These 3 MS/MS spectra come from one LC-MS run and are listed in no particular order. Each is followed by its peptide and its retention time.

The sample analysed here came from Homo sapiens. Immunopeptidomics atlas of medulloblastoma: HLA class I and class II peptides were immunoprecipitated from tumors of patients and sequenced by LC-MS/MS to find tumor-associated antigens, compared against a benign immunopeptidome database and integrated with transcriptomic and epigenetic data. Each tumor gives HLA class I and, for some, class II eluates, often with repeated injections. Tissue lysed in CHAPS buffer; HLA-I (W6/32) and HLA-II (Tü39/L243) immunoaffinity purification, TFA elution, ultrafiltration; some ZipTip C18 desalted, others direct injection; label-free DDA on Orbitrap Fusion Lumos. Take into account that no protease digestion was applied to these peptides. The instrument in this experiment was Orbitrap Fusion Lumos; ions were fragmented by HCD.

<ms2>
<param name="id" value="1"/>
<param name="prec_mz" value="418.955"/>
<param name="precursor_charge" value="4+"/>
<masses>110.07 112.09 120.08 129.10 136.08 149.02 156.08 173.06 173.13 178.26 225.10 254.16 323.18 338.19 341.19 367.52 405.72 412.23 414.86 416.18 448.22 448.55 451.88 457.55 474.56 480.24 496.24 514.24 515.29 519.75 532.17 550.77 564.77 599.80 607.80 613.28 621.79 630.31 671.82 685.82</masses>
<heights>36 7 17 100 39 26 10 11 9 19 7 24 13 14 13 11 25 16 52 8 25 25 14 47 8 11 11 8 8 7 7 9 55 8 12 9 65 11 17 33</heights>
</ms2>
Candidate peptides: {"RPSAYMREHNQLNG": "secure, 99%"}
Assignments:
b2	254.16
b3	341.19
b4	412.23
b8²⁺	496.24
b9²⁺	564.77
b10²⁺	621.79
b10³⁺	414.86
b11²⁺	685.82
b11³⁺	457.55
y2-NH3	173.06
b3-H2O	323.18
b10-NH3²⁺	613.28
Imm-H	110.07
Imm-R-NH3	112.09
Imm-Y	136.08
Recorded at 24.8 min

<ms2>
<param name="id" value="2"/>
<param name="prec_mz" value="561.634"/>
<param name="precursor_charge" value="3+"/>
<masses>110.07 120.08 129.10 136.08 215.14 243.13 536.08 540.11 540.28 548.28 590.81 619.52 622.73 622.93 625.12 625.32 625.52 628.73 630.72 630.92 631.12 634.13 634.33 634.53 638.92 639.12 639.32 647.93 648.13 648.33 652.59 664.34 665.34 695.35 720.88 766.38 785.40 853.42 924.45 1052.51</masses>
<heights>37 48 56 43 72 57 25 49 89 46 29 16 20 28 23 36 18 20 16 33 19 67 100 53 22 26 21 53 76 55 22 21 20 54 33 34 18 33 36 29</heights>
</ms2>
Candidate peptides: {"LEIFKQASAFSRASQ": "secure, 99%"}
Assignments:
y5	548.28
y6	695.35
y7	766.38
y8	853.42
y9	924.45
y10	1052.51
y11²⁺	590.81
y12²⁺	664.34
y13²⁺	720.88
y14²⁺	785.40
b2	243.13
a2	215.14
Imm-F	120.08
Recorded at 53.9 min

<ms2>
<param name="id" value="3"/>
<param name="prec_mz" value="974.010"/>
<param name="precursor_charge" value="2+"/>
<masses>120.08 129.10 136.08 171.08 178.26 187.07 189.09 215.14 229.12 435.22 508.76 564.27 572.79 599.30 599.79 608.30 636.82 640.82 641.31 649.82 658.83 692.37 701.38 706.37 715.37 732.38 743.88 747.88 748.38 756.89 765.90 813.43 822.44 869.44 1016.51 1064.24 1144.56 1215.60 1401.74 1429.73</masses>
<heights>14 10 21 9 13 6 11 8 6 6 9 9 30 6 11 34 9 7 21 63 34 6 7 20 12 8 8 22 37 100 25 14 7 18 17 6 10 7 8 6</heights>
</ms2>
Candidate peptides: {"QINRYGHFQATITIVEG": "secure, 99%"}
Assignments:
b6	732.38
b7	869.44
b8	1016.51
b8²⁺	508.76
b9	1144.56
b9²⁺	572.79
b10	1215.60
b10²⁺	608.30
b11²⁺	658.83
b12	1429.73
b12²⁺	715.37
b13²⁺	765.90
b14²⁺	822.44
y2-H2O	187.07
b9-NH3²⁺	564.27
b10-H2O²⁺	599.30
b10-NH3²⁺	599.79
b11-H2O²⁺	649.82
b12-H2O²⁺	706.37
b13-H2O²⁺	756.89
b14-H2O²⁺	813.43
a12	1401.74
internal TI	215.14
internal VE	229.12
Imm-F	120.08
Imm-Y	136.08
Recorded at 56.0 min